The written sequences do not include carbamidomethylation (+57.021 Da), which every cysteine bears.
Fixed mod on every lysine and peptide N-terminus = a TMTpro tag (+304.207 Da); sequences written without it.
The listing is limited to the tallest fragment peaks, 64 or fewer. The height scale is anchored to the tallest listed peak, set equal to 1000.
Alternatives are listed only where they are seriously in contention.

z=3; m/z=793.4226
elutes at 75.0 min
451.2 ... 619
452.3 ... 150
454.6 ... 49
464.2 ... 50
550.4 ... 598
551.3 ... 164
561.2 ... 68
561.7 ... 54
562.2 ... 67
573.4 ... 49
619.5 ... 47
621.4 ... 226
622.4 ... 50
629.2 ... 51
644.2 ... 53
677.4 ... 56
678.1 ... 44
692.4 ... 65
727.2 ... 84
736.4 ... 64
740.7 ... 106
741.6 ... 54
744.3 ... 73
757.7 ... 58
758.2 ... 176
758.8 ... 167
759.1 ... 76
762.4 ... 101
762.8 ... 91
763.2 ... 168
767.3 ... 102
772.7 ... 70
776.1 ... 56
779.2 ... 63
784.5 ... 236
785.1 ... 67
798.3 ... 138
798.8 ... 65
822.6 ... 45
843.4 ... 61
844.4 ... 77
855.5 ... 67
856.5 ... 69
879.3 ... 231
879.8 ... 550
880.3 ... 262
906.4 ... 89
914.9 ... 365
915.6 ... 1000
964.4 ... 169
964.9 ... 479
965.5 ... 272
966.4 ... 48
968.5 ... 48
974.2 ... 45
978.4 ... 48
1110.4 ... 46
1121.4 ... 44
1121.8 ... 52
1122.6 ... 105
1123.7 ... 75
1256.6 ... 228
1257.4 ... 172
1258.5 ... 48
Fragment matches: {"451.2": "y1", "452.3": "y1 isotope", "550.4": "y2", "551.3": "y2 isotope", "621.4": "y3", "622.4": "y3 isotope", "677.4": "b12^2+", "692.4": "b5", "727.2": "b13^2+ or y11-H2O^2+", "736.4": "y11^2+", "762.4": "b14^2+", "784.5": "y4", "798.3": "b15^2+", "855.5": "y5", "879.8": "b16^2+", "914.9": "b17^2+", "964.9": "b18^2+", "965.5": "y17^2+", "1122.6": "y8", "1123.7": "y8 isotope", "1256.6": "b11", "1257.4": "b11 isotope"}
Candidates, best first:
#1 SGGADAGSSDFPVAAYAVK: firm, 99%
Error: +2.1 ppm; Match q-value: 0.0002; Observed mass: 2377.246 Da; Residues whose order the peaks leave open: S1-G2, G3-D5, A6-S8, S9-F11, V13-A14

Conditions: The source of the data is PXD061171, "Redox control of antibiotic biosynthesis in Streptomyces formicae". Material from Streptomyces formicae was analysed. The sample: material: whole-cell biomass; medium: SFM agar; time: 5 days growth. The protease here was trypsin. The measurements used Orbitrap Eclipse as the mass spectrometer and CID for fragmentation. Fragment tolerance: 0.5 m/z.